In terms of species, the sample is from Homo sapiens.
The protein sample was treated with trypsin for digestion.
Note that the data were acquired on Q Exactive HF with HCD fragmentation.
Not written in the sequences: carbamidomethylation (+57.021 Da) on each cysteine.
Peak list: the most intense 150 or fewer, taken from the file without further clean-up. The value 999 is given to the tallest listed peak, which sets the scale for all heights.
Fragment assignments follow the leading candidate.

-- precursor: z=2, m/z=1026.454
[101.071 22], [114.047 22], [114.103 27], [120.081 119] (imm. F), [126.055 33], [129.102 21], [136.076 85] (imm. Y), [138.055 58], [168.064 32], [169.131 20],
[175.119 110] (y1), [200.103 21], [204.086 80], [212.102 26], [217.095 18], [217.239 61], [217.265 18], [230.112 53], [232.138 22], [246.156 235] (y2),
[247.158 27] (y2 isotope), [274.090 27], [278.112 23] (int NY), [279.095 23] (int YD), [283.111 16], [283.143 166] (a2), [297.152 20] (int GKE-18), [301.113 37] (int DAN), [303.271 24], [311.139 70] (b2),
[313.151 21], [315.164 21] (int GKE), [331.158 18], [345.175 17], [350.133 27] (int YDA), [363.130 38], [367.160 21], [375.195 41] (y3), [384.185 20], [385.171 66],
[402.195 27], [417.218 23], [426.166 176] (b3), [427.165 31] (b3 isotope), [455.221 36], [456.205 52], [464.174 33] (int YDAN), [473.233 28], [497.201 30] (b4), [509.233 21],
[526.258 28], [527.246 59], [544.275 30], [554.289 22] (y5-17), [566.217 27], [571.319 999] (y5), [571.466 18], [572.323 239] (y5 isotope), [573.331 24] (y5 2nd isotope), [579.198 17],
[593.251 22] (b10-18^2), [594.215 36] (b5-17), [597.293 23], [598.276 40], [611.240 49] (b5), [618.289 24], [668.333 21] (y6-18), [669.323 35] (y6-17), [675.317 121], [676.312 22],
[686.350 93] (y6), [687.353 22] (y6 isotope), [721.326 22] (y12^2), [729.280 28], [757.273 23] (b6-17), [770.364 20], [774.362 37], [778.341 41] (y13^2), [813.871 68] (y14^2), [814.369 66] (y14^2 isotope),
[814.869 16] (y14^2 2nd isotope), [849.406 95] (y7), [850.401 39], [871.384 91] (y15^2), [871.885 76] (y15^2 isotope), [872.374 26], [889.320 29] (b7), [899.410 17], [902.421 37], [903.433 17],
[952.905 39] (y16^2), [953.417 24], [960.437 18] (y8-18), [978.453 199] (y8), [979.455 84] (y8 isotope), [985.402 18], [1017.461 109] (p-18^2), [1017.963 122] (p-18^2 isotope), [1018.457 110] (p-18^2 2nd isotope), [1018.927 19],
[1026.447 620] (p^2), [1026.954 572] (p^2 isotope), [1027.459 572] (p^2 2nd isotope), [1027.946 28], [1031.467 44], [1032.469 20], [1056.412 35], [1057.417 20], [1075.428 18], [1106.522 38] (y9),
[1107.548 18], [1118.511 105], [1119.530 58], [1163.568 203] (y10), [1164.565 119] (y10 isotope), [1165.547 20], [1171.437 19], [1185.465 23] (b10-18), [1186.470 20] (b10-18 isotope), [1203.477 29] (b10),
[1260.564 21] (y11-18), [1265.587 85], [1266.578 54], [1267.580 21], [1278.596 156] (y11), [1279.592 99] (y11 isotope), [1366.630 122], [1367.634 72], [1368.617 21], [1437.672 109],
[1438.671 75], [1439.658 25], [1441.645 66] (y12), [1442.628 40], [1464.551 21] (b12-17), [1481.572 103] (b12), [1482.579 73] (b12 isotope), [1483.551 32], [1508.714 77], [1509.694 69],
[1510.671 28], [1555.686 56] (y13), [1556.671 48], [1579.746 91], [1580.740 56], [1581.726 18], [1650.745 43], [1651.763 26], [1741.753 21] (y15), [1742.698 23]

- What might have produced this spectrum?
  FYDANYDGKEYDPVEAR - 99%

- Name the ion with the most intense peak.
  The identity of the m/z 571.319 peak is y5: the last 5 residues (PVEAR), charge 1+.